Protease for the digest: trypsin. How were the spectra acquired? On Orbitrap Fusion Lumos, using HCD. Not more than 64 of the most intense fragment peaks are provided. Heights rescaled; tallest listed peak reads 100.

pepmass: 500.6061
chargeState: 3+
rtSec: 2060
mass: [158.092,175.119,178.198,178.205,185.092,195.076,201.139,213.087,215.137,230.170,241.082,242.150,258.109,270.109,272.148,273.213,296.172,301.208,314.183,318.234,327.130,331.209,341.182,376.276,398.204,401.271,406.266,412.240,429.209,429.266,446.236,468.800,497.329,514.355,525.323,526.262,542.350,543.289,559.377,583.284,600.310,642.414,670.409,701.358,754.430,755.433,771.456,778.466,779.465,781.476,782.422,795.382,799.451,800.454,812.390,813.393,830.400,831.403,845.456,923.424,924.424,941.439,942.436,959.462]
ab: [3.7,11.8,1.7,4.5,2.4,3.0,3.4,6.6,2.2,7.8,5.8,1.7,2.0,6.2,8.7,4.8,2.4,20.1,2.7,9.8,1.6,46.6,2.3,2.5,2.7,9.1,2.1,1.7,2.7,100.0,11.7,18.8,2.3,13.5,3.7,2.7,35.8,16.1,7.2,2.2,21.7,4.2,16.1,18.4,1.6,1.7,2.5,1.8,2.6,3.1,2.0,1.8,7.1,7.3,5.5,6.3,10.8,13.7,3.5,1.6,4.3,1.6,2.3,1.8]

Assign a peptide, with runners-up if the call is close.
(+229.16)-AQLQETGPDGVR (near certain)

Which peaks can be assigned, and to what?
158.092 -> y1-NH3; 175.119 -> y1; 185.092 -> PD-CO internal; 213.087 -> PD internal; 230.170 -> tag ion; 242.150 -> QL internal; 258.109 -> QE internal; 270.109 -> GPD internal; 272.148 -> y5++; 273.213 -> a1; 301.208 -> b1; 314.183 -> y3-NH3; 327.130 -> GPDG internal; 331.209 -> y3; 401.271 -> a2; 412.240 -> b2-NH3; 429.209 -> y4-NH3; 429.266 -> b2; 446.236 -> y4; 514.355 -> a3; 525.323 -> b3-NH3; 526.262 -> y5-NH3; 542.350 -> b3; 543.289 -> y5; 583.284 -> y6-NH3; 600.310 -> y6; 642.414 -> a4; 670.409 -> b4; 701.358 -> y7; 771.456 -> a5; 782.422 -> b5-NH3; 799.451 -> b5; 800.454 -> b5 M+1; 812.390 -> y8-H2O; 830.400 -> y8; 941.439 -> y9-NH3

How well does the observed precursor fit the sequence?
Against the calculated m/z of 500.6054, the error is +1.5 ppm.